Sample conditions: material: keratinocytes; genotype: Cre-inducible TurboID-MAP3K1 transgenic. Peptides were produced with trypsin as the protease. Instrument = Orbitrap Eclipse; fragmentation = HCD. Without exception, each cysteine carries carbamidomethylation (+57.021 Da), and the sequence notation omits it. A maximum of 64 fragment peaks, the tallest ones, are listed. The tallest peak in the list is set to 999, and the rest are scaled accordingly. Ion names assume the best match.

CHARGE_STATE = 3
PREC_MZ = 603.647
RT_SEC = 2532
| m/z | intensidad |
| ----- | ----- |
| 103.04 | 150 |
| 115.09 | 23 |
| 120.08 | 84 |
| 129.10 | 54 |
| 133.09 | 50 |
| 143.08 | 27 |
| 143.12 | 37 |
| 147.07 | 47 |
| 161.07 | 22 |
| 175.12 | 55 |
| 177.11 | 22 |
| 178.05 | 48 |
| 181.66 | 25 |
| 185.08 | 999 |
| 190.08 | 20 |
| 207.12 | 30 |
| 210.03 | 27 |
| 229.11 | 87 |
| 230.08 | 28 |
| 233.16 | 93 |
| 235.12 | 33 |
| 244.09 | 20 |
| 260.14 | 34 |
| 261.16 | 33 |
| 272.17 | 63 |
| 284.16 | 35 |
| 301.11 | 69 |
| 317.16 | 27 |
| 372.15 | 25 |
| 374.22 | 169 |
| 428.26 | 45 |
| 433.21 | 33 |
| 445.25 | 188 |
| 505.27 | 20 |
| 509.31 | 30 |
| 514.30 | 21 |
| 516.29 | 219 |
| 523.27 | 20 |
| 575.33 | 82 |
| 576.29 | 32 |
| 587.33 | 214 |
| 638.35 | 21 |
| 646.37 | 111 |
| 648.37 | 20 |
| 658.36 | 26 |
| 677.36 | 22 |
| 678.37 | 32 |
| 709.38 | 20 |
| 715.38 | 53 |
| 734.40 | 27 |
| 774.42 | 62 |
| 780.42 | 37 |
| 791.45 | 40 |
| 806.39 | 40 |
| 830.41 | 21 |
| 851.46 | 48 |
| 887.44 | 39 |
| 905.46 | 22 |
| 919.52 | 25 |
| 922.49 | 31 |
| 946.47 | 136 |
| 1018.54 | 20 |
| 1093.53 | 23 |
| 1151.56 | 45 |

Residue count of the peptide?
Peptide length = 22 residues.

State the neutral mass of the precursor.
1807.919 Da, where the mass equals 3 times (m/z − 1.00728).

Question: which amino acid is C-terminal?
The residue is arginine (R).

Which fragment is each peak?
175.12 -> y1, 374.22 -> y4, 445.25 -> y5, 516.29 -> y6, 587.33 -> y7, 658.36 -> y8, 715.38 -> y9, 830.41 -> y10, 887.44 -> y11, 509.31 -> b6, 638.35 -> b7, 709.38 -> b8, 780.42 -> b9, 851.46 -> b10, 922.49 -> b11, 1151.56 -> b14, 143.12 -> a2, 230.08 -> int GDG, 244.09 -> int AGD, 301.11 -> int AGDG

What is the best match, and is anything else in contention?
- GLGPLAEAAAAGDGAAAAGAAR (confidence 0.99)

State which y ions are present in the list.
y1, y4, y5, y6, y7, y8, y9, y10 and y11.

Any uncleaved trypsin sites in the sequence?
No site was missed.

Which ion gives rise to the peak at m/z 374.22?
Ion: y4. m/z: 374.22. Corresponds to the last 4 residues (GAAR), charge 1+.

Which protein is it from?
Striatin (Strn, O55106), residues 23 to 44.